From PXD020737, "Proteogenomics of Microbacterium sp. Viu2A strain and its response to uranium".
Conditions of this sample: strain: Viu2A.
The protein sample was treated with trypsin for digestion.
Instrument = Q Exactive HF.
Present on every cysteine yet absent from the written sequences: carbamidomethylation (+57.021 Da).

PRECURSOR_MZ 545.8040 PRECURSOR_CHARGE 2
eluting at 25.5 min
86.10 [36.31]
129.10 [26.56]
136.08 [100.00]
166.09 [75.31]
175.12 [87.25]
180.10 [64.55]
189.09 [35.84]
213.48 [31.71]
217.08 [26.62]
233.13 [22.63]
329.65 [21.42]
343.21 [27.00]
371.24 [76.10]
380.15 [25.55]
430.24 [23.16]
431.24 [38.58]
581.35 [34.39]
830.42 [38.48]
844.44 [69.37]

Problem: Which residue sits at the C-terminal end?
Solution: Arginine, i.e. R.

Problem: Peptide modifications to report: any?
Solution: No, nothing to report.

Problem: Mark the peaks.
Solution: y1+ +R at 175.12, y3+ +PA at 343.21, b2+ +SE at 217.08, b3+ +Y at 380.15, y5-NH3+ at 581.35, a2+ at 189.09, immonium L/I at 86.10, immonium Y at 136.08

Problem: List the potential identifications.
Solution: SEYIVRPAR [very likely]

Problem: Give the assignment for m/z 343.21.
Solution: Assignment for m/z 343.21: y3+, i.e. the last 3 residues (PAR), charge 1+.

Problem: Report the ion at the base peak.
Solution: The signal at m/z 136.08 is annotated immonium Y: the immonium ion of tyrosine.

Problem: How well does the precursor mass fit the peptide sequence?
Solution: The calculated m/z equals 545.8038; accordingly, the error equals +0.3 ppm.